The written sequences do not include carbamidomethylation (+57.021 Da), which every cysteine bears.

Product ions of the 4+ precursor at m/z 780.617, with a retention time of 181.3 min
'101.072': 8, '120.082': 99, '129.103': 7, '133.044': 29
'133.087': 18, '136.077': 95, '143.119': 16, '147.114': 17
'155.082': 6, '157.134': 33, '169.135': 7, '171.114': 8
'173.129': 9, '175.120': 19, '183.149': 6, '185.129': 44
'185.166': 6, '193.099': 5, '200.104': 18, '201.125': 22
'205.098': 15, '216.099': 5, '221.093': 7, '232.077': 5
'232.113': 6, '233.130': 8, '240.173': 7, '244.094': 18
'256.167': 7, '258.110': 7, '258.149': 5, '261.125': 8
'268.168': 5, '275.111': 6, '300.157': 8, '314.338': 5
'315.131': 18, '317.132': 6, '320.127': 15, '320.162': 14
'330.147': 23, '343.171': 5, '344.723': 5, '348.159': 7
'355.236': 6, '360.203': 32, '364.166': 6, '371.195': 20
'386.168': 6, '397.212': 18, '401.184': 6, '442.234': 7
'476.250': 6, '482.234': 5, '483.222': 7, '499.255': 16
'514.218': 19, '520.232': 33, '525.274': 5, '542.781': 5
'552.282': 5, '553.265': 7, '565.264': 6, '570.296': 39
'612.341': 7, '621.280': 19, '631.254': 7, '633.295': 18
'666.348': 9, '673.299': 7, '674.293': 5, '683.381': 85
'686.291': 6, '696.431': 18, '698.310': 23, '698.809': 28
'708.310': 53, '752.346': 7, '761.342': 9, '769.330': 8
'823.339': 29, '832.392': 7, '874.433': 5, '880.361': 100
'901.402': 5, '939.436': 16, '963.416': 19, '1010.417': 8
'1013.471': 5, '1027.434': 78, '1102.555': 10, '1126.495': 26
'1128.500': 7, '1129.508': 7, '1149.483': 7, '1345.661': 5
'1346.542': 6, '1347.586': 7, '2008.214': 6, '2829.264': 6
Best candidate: ALADAQIPYSAVDQACVGYVFGDSTCGQR (prob. 0.99)
PTMs: only the fixed ones
Chemical formula: C133H203N37O46S2
Calculated monoisotopic mass: 3118.4124 Da
Bonds covered: 15 of 28
Protein: Sterol carrier protein 2 (SCP2, P22307)
Residues the ladder does not order: A1-L2, P8-Y19, G27-Q28
Fragment ions:
101.072	Q immonium
120.082	F immonium
133.044	C(cam) immonium
136.077	Y immonium
143.119	int(AV-CO)
157.134	a2
171.114	int(AV)
175.120	y1
185.129	b2
193.099	int(GY-CO)
200.104	int(AQ)
205.098	int(FG)
216.099	int(DQ-CO)
221.093	int(GY)
232.077	int(AC)
233.130	int(PY-CO)
244.094	int(DQ)
256.167	b3
258.110	int(ADA)
258.149	int(SAV)
261.125	int(PY)
300.157	int(LAD)
315.131	int(DAQ)
317.132	int(CVG)
320.127	int(FGD)
320.162	int(VGY)
330.147	int(PYS-H2O)
343.171	y3-NH3
348.159	int(PYS)
360.203	y3
371.195	b4
386.168	int(ADAQ)
442.234	b5
514.218	y9(2+)
520.232	y4
552.282	b6-H2O
553.265	b6-NH3
570.296	b6
621.280	y5
633.295	int(PYSAVD)
666.348	b7-NH3
683.381	b7
708.310	y6
823.339	y7
880.361	y8
1010.417	y9-NH3
1027.434	y9
1126.495	y10

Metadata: organism=Homo sapiens. Conditions of this sample: method: Q Exactive, LC-MS/MS. The proteins had been digested by trypsin. The fragmentation method was HCD.